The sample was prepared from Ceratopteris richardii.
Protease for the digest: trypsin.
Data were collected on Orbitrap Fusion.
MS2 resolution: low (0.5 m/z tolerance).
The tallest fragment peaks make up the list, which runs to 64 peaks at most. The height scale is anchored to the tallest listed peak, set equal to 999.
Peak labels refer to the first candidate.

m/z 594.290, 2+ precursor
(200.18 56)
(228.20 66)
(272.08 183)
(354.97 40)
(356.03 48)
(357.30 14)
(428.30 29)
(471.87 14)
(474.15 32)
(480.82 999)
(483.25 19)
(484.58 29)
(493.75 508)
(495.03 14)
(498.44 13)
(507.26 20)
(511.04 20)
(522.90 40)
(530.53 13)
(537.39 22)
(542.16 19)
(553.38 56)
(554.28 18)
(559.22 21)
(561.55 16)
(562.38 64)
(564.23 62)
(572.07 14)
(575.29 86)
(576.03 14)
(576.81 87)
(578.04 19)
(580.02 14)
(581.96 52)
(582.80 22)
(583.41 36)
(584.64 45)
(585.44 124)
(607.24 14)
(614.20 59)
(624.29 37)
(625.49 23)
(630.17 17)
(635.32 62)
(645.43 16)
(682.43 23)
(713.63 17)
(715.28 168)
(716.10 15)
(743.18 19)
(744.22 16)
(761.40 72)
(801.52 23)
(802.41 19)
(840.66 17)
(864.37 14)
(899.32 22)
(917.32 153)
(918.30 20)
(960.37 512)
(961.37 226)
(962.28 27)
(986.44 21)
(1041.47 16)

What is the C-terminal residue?
The residue is lysine (K).

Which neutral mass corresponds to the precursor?
(m/z − 1.00728) × 2 = 1186.565 Da.

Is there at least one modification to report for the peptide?
Yes, the peptide bears carbamidomethylation on C8.

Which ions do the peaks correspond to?
y4+: 507.26
y5+: 564.23
y6+: 635.32
y9+: 960.37
y9++: 480.82
y10++: 537.39
b2+: 228.20
b5+: 553.38
b6+: 624.29
precursor-H2O++: 585.44
b5+ M+1: 554.28
y9+ M+1: 961.37

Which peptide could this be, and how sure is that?
NLPEVAGC(+57.02)EAK (prob. 98%)

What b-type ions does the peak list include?
b2, b5 and b6.

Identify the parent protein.
ribose-5-phosphate isomerase (KP509_16G077200, A0A8T2T4B2), residues 218 to 228.

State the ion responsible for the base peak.
m/z 480.82: y9++, the last 9 residues (PEVAGCEAK), charge 2+.